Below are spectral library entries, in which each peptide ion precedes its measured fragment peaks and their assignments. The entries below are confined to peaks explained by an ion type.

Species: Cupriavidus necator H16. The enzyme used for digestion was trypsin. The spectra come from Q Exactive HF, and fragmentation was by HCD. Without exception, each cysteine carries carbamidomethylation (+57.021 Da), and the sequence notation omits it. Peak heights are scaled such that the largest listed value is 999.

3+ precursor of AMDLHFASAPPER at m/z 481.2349
104.053=125 [imm M]
110.072=975 [imm H]
120.081=570 [imm F]
175.090=679 [a2]
175.119=436 [y1]
201.123=162 [internal-DL-CO]
203.085=137 [b2]
229.118=115 [internal-DL]
249.637=640 [y4++]
251.150=185 [internal-LH]
285.135=127 [internal-HF]
366.177=477 [internal-DLH]
401.214=583 [y3]
498.268=999 [y4]
506.253=338 [y9++]
513.247=135 [internal-DLHF]
568.252=91 [b5]
569.304=165 [y5]
656.336=411 [y6]
685.830=77 [y12++]
715.323=106 [b6]
727.373=492 [y7]
786.357=81 [b7]
855.382=166 [b8-H2O]
873.392=87 [b8]
874.443=669 [y8]
ID confidence: 99%

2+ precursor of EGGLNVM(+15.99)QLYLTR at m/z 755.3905
136.076=101 [imm Y]
143.118=132 [internal-GL-CO]
169.061=102 [b2-H2O]
171.113=80 [internal-GL]
175.119=470 [y1]
186.124=134 [internal-NV-CO]
214.119=104 [internal-NV]
228.135=166 [internal-LN]
244.093=386 [b3]
276.167=386 [y2]
285.156=118 [internal-GLN]
329.182=203 [a4]
339.167=178 [b4-H2O]
357.177=86 [b4]
389.251=523 [y3]
453.209=239 [b5-H2O]
454.192=273 [b5-NH3]
471.220=95 [b5]
552.276=271 [b6-H2O]
552.315=629 [y4]
553.267=112 [b6-NH3]
665.398=367 [y5]
776.435=85 [y6-NH3]
793.457=581 [y6]
876.495=734 [y7-CH4SO]
940.492=999 [y7]
975.561=343 [y8-CH4SO]
1039.560=376 [y8]
1089.606=380 [y9-CH4SO]
1153.604=425 [y9]
ID confidence: 99%

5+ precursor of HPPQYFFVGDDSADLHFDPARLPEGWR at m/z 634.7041
219.149=159 [internal-FV-CO]
235.119=47 [b2]
247.144=40 [internal-FV]
274.103=28 [internal-DSA]
288.082=45 [internal-GDD]
312.151=40 [b5++]
323.172=28 [internal-PPQ]
385.685=71 [b6++]
400.163=35 [internal-HFD]
418.220=59 [y3]
459.218=31 [b7++]
460.230=167 [b4]
486.235=59 [internal-PPQY]
494.252=33 [y12+++]
531.948=42 [y13+++]
541.299=999 [y9++]
570.289=36 [y14+++]
593.969=44 [y15+++]
594.303=60 [y15+++ iso1]
595.298=30 [a5]
598.812=59 [y10++]
605.280=39 [b5-H2O]
622.980=121 [y16+++]
623.293=396 [b5]
644.316=42 [y5]
661.322=158 [y17+++]
672.346=174 [y11++]
699.664=109 [y18+++]
718.671=576 [y19+++]
740.876=319 [y12++]
751.694=135 [y20+++]
757.402=34 [y6]
770.362=485 [b6]
780.371=48 [internal-PPQYFF]
797.418=167 [y13++]
854.931=158 [y14++]
889.432=52 [a7]
890.448=139 [y15++]
899.419=49 [b7-H2O]
917.430=519 [b7]
933.967=101 [y16++]
991.482=85 [y17++]
1048.992=33 [y18++]
1077.504=183 [y19++]
1081.592=77 [y9]
ID confidence: 99%

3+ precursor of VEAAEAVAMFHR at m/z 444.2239
102.055=273 [imm E]
104.053=55 [imm M]
110.072=48 [imm H]
115.087=190 [internal-AA-CO]
120.081=125 [imm F]
143.082=277 [internal-AA]
143.118=77 [internal-AV-CO]
171.113=68 [internal-AV]
173.092=147 [internal-EA-CO]
175.119=290 [y1]
183.077=63 [internal-EA-H2O]
201.087=384 [internal-EA]
201.124=717 [a2]
229.118=431 [b2]
242.150=34 [internal-AVA]
254.113=58 [internal-EAA-H2O]
272.124=433 [internal-EAA]
282.145=41 [b3-H2O]
295.152=42 [y2-NH3]
295.647=42 [y4++]
300.155=124 [b3]
312.178=139 [y2]
331.165=71 [y5++]
343.161=214 [internal-AAEA]
343.197=49 [a4]
353.182=49 [b4-H2O]
371.193=80 [b4]
380.700=50 [y6++]
401.167=42 [internal-EAAE]
416.218=80 [y7++]
459.246=322 [y3]
471.735=93 [y8-H2O++]
480.740=34 [y8++]
516.259=57 [y9++]
551.777=41 [y10++]
571.273=70 [b6]
590.287=397 [y4]
644.297=46 [y5-NH3]
661.324=999 [y5]
760.393=449 [y6]
831.430=383 [y7]
960.472=170 [y8]
1031.508=60 [y9]
ID confidence: 99%

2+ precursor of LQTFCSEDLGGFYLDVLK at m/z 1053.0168
147.113=158 [y1]
212.103=86 [internal-QT-H2O]
221.129=127 [internal-TF-CO]
225.123=228 [b2-NH3]
230.114=65 [internal-QT]
242.150=889 [b2]
249.124=101 [internal-TF]
260.197=226 [y2]
308.107=68 [internal-FC]
325.187=369 [b3-H2O]
326.171=110 [b3-NH3]
343.198=451 [b3]
359.265=155 [y3]
377.182=82 [internal-QTF]
409.154=114 [internal-TFC]
472.255=135 [b4-H2O]
474.293=265 [y4]
492.140=135 [internal-CSED]
587.376=214 [y5]
750.440=282 [y6]
897.510=143 [y7]
954.531=289 [y8]
981.391=66 [b8]
1011.552=999 [y9]
1044.512=87 [parent-NH3++]
1124.635=443 [y10]
1239.663=476 [y11]
1368.707=278 [y12]
1437.728=62 [y13-H2O]
1455.739=671 [y13]
1598.743=116 [y14-NH3]
1615.769=645 [y14]
1762.836=331 [y15]
1863.887=501 [y16]
ID confidence: 99%